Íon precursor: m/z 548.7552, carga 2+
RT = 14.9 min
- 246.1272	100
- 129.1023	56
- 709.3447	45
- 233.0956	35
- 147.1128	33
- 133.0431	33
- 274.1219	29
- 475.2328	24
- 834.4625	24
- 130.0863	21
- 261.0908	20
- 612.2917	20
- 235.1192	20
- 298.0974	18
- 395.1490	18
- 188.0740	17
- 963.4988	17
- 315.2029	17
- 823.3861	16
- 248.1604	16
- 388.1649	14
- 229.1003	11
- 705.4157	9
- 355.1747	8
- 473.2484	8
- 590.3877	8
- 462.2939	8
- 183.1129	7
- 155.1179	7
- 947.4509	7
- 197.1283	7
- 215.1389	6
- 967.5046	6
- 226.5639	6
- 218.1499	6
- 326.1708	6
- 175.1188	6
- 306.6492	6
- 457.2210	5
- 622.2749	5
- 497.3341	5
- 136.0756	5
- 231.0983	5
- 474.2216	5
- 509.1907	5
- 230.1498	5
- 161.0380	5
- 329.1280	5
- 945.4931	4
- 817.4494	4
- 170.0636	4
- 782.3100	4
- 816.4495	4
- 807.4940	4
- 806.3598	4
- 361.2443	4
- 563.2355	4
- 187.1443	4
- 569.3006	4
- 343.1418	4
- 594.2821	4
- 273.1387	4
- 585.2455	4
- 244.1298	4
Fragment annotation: 246.1272 -> a2, 129.1023 -> y1-H2O, 709.3447 -> y6, 147.1128 -> y1, 133.0431 -> a1, 274.1219 -> b2, 475.2328 -> y4, 130.0863 -> y1-NH3, 612.2917 -> y5, 235.1192 -> internal PH, 298.0974 -> internal HC[Carbamidomethyl], 395.1490 -> internal PHC[Carbamidomethyl], 315.2029 -> y3, 823.3861 -> y7, 388.1649 -> b3, 355.1747 -> y6++, 218.1499 -> y2, 306.6492 -> y5++, 457.2210 -> y4-H2O, 622.2749 -> b5, 509.1907 -> internal NPHC[Carbamidomethyl], 329.1280 -> internal C[Carbamidomethyl]PA, 782.3100 -> b6, 806.3598 -> y7-NH3, 563.2355 -> internal PHC[Carbamidomethyl]PA, 594.2821 -> a5
Sequence: C[Carbamidomethyl]LNPHC[Carbamidomethyl]PAK (very strong, 99%)
Share of listed intensity explained: 63%
Bonds covered: 7 of 8
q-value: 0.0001
Taxon: Fervidobacterium pennivorans
Observed mass: 1095.496 Da
Order not fixed by the main ion series: C1-L2

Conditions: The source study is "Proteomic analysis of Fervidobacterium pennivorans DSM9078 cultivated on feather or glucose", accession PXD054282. The sample comes from Fervidobacterium pennivorans DSM 9078. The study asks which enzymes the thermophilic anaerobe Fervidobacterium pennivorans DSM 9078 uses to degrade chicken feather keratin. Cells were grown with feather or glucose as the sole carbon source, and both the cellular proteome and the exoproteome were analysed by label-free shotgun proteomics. The sample: strain: DSM 9078; genome: CP003260. The peptides come from proteins digested with trypsin. Which instrument? Orbitrap Exploris 480.